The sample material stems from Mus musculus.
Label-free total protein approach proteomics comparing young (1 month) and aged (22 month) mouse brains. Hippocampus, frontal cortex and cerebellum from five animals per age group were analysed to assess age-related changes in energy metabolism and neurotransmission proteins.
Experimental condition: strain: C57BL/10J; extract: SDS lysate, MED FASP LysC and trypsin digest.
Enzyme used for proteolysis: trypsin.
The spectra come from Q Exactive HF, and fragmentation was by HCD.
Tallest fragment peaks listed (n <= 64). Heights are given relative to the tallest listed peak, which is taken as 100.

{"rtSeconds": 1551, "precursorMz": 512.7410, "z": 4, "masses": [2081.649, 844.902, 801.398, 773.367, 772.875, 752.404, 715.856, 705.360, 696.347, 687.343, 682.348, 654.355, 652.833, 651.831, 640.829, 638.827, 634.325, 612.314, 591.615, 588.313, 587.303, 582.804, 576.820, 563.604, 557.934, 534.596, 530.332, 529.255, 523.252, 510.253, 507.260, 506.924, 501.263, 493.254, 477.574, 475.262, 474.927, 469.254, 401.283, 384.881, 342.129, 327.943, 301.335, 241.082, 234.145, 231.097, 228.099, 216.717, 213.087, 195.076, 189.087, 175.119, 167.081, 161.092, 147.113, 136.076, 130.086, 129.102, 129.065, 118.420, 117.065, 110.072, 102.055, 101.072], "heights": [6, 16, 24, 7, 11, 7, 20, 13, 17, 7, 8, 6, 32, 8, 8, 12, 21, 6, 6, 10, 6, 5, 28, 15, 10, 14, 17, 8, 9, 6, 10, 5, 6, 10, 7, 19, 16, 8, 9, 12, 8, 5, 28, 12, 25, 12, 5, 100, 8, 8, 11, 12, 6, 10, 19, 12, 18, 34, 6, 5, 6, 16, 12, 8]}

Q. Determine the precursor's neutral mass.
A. A neutral mass of 2046.935 Da follows from (m/z − 1.00728) × 4.

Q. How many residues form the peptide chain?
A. A total of 17 residues.

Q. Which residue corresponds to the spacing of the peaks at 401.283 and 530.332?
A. gap=129.049; residue=glutamate (E); residue mass=129.043

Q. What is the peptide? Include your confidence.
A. {"EETSGNYDSRNQHEIIR": "99%"}

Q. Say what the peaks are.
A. {"175.119": "y(1)", "401.283": "y(3)", "530.332": "y(4)", "576.820": "y(9)++", "384.881": "y(9)+++", "634.325": "y(10)++", "715.856": "y(11)++", "477.574": "y(11)+++", "772.875": "y(12)++", "801.398": "y(13)++", "534.596": "y(13)+++", "844.902": "y(14)++", "563.604": "y(14)+++", "241.082": "b(2)-H2O", "342.129": "b(3)-H2O", "102.055": "a(1)", "231.097": "a(2)", "101.072": "imm(Q)", "110.072": "imm(H)", "136.076": "imm(Y)"}

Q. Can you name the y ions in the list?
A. y1, y3, y4, y9, y10, y11, y12, y13 and y14.

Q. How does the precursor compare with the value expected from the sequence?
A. The calculated m/z equals 512.7412; accordingly, the error equals -0.3 ppm.

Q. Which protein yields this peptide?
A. Protein diaphanous homolog 1 (Diaph1, O08808), residues 194 to 210.

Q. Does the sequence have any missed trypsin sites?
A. 1 missed, following R10.